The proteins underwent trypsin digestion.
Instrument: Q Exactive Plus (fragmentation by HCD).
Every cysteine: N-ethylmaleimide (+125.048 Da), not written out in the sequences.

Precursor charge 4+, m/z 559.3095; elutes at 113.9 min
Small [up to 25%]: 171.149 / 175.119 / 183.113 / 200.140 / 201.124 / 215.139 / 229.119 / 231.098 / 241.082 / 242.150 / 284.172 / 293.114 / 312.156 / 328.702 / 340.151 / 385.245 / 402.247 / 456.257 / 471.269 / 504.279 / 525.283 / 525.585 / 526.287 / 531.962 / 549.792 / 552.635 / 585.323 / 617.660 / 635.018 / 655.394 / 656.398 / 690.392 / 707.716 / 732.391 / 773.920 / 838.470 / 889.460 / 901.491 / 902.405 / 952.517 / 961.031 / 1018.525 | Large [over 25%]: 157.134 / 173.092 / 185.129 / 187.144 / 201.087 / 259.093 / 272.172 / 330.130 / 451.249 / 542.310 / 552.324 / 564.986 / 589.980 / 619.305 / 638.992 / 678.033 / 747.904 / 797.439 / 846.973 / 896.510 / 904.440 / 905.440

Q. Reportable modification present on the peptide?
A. None to report.

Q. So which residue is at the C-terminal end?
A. Lysine (K)

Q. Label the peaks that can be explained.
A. {"284.172": "y2", "690.392": "y11(2+)", "747.904": "y12(2+)", "797.439": "y13(2+)", "531.962": "y13(3+)", "846.973": "y14(2+)", "564.986": "y14(3+)", "896.510": "y15(2+)", "961.031": "y16(2+)", "707.716": "y18(3+)", "185.129": "b2", "952.517": "y16-NH3(2+)", "157.134": "a2", "330.130": "int AEE"}

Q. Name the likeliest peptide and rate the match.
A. IAEEVVVDNDREKLNLLHK - 0.99

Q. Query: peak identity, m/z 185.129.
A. m/z 185.129, ion b2, the first 2 residues (IA), charge 1+.